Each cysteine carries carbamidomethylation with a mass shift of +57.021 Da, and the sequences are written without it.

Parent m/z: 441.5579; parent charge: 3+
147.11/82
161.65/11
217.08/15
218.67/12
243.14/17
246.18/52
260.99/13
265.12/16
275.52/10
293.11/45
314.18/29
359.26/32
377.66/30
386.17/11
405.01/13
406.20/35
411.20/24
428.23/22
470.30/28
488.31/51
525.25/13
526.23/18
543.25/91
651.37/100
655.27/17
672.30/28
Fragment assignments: y1 (147.11), y2 (246.18), y3 (359.26), y4 (488.31), y5 (651.37), b4 (314.18), b5 (428.23), b6 (543.25), b7 (672.30), y4-18 (470.30), b5-17 (411.20), b6-18 (525.25), b6-17 (526.23), b7-17 (655.27), int(EY-28) (265.12), int(EY) (293.11), int(YEL) (406.20)
Assignment: KGGANDEYELVK [very strong]
Molecular formula: C57H91N15O21
Precursor mass error: +0.4 ppm
Intensity explained: 84%
Backbone bonds with an ion: 8 of 11
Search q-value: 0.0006
Protein: Aquaporin-10 (BV898_04474, A0A1W0X2K2)
Species: Hypsibius exemplaris
Precursor neutral mass: 1321.652 Da
Stretches of unproven order: K1-A4

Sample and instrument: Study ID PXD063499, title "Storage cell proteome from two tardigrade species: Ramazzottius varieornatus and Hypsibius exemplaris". The study covers Ramazzottius varieornatus and Hypsibius exemplaris. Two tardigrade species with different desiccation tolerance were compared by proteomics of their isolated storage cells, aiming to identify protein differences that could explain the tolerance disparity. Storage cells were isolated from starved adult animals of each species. The sample: material: storage cells; treatment: starved 48 h. Peptides were produced with trypsin as the protease. The instrument was Orbitrap Exploris 480, and the fragmentation method was HCD.